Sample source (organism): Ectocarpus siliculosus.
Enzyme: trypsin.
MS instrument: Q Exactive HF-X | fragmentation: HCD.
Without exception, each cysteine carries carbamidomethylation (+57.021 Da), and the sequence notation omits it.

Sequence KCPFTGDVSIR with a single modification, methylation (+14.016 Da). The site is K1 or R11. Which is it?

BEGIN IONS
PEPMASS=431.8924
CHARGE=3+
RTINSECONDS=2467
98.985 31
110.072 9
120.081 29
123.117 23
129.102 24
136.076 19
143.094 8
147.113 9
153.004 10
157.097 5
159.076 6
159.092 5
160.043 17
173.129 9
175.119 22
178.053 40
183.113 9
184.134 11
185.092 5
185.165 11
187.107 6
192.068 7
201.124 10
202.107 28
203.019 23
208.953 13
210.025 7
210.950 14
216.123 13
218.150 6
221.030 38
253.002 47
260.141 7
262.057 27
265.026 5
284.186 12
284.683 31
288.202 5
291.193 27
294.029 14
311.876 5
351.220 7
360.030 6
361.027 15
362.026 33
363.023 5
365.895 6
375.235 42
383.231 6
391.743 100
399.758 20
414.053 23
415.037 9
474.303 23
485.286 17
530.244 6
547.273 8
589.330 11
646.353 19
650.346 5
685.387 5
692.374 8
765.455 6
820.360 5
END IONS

So it is K1: K(me)CPFTGDVSIR. Ion(s) y1 at 175.119, y3 at 375.235 and y4 at 474.303: match for K1, no match for R11.

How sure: almost certain
Marked peaks:
375.235 → y3
120.081 → immonium F
474.303 → y4
175.119 → y1
646.353 → y6
589.330 → y5
547.273 → b4
530.244 → b4-NH3
288.202 → y2
820.360 → b7